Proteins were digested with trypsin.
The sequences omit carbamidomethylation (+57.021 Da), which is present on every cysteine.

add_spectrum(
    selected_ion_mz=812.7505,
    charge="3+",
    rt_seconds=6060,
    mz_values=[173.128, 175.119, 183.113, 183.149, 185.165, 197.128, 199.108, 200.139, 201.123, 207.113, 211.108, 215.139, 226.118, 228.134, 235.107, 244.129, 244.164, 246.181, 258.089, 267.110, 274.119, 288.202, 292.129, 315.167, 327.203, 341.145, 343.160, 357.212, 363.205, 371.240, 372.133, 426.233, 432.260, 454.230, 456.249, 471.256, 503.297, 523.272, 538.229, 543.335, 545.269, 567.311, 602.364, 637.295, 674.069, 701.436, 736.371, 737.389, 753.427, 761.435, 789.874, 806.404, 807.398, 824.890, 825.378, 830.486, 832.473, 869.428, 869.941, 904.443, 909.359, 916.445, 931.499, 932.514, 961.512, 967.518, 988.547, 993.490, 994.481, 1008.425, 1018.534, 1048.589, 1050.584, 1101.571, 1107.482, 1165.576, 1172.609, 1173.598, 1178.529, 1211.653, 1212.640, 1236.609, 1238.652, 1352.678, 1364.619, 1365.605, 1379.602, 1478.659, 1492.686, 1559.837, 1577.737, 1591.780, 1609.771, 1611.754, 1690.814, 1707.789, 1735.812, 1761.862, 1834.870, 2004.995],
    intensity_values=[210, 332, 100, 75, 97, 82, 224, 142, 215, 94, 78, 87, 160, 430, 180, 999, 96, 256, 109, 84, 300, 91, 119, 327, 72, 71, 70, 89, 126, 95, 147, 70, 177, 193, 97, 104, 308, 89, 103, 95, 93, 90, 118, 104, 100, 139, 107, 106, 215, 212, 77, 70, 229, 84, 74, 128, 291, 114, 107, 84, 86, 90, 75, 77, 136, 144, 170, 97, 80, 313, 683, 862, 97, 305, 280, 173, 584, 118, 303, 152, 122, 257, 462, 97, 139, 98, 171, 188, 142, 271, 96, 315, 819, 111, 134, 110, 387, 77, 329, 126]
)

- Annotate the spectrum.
  b3-18 226.118
b3 244.129
y2 246.181
int(VIN) 327.203
int(NLD) 343.160
b4 357.212
int(PCN) 372.133
y3 432.260
b5-17 454.230
b5 471.256
y4 503.297
b6-17 567.311
y5 602.364
int(PSSHEV) 637.295
y6 701.436
y7 830.486
y15^2 869.428
b19-17^2 994.481
y11 1238.652
y12 1352.678
y14-18 1591.780
y14 1609.771
b16 1735.812
b17 1834.870
b19 2004.995

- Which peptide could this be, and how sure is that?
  {"SGVINLDKPCNPSSHEVVAWVK": "near certain, 99%"}

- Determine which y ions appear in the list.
  y2, y3, y4, y5, y6, y7, y11, y12, y14 and y15.

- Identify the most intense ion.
  m/z 244.129 is identified as b3, representing the first 3 residues (SGV), charge 1+.

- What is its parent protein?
  PUA domain-containing protein (A0A5K4EFY9), residues 73 to 94; number of other genes with the same peptide: 1.

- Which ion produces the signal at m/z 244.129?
  What appears at m/z 244.129 is b3, namely the first 3 residues (SGV), charge 1+.